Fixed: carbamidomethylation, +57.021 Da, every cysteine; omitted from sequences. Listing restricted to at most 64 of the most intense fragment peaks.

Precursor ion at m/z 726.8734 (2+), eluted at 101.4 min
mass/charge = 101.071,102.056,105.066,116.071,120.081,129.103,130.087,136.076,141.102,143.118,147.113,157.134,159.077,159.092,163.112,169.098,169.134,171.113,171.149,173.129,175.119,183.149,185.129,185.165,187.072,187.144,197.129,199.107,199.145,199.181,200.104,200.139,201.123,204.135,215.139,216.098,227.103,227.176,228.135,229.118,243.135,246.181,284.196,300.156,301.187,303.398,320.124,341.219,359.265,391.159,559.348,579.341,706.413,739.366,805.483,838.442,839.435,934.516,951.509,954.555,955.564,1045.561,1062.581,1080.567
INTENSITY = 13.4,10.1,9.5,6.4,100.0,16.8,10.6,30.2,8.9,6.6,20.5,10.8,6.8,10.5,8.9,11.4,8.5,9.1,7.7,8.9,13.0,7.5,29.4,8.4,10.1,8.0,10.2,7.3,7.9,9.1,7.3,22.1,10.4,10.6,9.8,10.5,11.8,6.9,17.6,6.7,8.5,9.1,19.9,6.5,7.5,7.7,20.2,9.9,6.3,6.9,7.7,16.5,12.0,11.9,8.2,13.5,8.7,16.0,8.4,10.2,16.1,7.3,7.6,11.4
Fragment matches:
  147.113 y1
  246.181 y2
  359.265 y3
  559.348 y5
  706.413 y6
  805.483 y7
  934.516 y8
  1062.581 y9
  320.124 b3
  391.159 b4
  129.103 y1-18
  130.087 y1-17
  1045.561 y9-17
  101.071 immonium Q
  102.056 immonium E
  120.081 immonium F
Putative peptide: GDFAQEVFAEIVK
Estimated probability: 99%
Elemental formula: C67H101N15O21
Calculated monoisotopic mass: 1451.7296 Da
Explained intensity: 34%

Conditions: Peptides were produced with trypsin as the protease. Fragmentation technique: HCD.